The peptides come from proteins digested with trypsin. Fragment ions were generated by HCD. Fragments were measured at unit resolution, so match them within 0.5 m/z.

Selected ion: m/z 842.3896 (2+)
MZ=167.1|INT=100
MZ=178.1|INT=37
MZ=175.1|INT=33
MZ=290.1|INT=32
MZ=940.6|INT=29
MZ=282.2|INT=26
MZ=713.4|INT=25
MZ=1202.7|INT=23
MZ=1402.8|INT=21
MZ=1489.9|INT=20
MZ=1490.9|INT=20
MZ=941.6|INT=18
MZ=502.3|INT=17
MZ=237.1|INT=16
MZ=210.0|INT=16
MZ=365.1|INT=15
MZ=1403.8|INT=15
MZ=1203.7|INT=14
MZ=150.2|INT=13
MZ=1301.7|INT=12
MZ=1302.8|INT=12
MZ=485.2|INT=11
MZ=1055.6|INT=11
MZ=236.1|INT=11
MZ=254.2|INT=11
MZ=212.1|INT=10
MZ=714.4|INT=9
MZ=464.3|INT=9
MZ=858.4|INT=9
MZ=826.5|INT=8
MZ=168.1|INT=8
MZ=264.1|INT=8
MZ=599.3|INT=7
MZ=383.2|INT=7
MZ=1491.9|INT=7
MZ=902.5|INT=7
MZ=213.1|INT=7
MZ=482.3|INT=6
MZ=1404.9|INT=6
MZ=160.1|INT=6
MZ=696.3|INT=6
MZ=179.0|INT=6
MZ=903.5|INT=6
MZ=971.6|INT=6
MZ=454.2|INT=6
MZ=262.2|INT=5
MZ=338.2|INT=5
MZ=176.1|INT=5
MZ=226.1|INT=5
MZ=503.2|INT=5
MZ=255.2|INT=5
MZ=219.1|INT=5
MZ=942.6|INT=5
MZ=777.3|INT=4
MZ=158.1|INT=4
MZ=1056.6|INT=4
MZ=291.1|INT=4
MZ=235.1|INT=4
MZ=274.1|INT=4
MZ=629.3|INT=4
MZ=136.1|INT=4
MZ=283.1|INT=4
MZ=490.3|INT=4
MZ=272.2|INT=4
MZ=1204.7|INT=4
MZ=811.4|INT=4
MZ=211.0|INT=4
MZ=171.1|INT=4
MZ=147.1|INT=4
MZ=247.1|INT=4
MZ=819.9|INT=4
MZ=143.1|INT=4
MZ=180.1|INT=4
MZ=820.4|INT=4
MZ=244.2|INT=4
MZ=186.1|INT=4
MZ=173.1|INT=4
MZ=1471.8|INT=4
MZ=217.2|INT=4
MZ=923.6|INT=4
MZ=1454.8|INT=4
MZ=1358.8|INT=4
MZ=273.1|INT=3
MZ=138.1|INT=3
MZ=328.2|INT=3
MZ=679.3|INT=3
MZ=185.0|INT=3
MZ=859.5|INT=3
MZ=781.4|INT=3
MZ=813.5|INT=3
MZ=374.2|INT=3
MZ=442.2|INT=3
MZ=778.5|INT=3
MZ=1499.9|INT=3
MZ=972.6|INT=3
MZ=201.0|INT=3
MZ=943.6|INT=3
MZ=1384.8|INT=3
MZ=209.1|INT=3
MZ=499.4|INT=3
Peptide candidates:
1. (cam)-HSTVFDNLPNPDDR [0.50]
2. H(cam)STVFDNLPNPDDR [0.35]
Observed mass: 1682.765 Da
Peak labels (top candidate):
175.1 → y1
290.1 → y2
502.3 → y4
713.4 → y6
826.5 → y7
940.6 → y8
1055.6 → y9
1202.7 → y10
1301.7 → y11
1402.8 → y12
1489.9 → y13
282.2 → b2
482.3 → b4
629.3 → b5
858.4 → b7
971.6 → b8
158.1 → y1-NH3
272.2 → y2-H2O
485.2 → y4-NH3
599.3 → y5-NH3
696.3 → y6-NH3
923.6 → y8-NH3
1384.8 → y12-H2O
1471.8 → y13-H2O
264.1 → b2-H2O
365.1 → b3-H2O
464.3 → b4-H2O
167.1 → a1
254.2 → a2
503.2 → y4 iso1
714.4 → y6 iso1
859.5 → b7 iso1
941.6 → y8 iso1
972.6 → b8 iso1
1056.6 → y9 iso1
1203.7 → y10 iso1
1302.8 → y11 iso1
1403.8 → y12 iso1
1490.9 → y13 iso1